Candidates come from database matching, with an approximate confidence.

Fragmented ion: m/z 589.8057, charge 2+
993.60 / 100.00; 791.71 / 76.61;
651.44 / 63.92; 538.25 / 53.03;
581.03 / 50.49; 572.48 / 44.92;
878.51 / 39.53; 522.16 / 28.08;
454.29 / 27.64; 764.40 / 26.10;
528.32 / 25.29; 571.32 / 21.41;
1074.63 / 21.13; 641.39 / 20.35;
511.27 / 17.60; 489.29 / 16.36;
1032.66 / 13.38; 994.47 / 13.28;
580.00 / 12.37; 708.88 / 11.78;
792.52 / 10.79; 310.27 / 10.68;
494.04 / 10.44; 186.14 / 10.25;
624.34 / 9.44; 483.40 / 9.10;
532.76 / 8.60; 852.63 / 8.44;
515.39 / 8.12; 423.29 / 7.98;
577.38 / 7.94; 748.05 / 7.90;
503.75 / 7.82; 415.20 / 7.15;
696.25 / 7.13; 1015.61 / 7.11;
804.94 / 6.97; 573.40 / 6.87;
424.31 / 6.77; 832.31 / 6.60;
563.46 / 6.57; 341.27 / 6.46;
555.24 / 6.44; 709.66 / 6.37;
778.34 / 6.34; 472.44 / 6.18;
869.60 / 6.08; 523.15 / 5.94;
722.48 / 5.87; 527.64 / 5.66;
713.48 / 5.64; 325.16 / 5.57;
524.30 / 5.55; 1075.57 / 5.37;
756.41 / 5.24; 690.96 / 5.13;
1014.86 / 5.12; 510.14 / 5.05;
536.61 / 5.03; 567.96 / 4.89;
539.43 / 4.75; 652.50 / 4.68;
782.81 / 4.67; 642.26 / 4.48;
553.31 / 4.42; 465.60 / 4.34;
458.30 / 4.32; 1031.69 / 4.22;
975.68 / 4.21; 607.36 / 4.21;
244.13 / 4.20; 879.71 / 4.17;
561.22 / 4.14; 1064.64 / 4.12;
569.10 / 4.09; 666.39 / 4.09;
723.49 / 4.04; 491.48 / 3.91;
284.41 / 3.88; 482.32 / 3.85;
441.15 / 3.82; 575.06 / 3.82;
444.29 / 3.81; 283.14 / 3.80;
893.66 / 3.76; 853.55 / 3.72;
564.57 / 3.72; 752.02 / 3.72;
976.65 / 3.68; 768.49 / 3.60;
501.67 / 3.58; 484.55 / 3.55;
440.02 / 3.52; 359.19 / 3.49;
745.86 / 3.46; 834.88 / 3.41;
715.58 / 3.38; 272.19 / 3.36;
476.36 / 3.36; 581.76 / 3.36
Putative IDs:
* NADNLIDLYK: very strong, 99%
Monoisotopic mass: 1177.5979 Da | Precursor mass error: -0.9 ppm | Share of listed intensity explained: 46% | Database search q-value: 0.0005 | Protein: Glutamyl-tRNA(Gln) amidotransferase subunit A (gatA, O06491) | Species: Bacillus subtilis | Termini: one end was not made by the enzyme | Order not shown by the fragments: none
Explained peaks: {"186.14": "b2", "283.14": "b3-H2O", "310.27": "y2", "415.20": "b4", "423.29": "y3", "511.27": "b5-NH3", "528.32": "b5", "532.76": "y9^2", "538.25": "y4", "539.43": "y4 iso1", "581.03": "prec-H2O^2", "624.34": "b6-NH3", "641.39": "b6", "642.26": "b6 iso1", "651.44": "y5", "652.50": "y5 iso1", "756.41": "b7", "764.40": "y6", "869.60": "b8", "878.51": "y7", "993.60": "y8", "994.47": "y8 iso1", "1015.61": "b9-NH3", "1032.66": "b9", "1064.64": "y9"}

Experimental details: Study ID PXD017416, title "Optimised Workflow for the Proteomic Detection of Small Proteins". Derived from Bacillus subtilis subsp. subtilis str. 168. Sample conditions: strain: 168 trp+; material: cells (intracellular proteins); extract: Lys-C digest; method: LTQ Orbitrap Elite, CID. Ion dissociation was performed by CID. Low-resolution MS/MS; allow 0.5 m/z on fragment masses.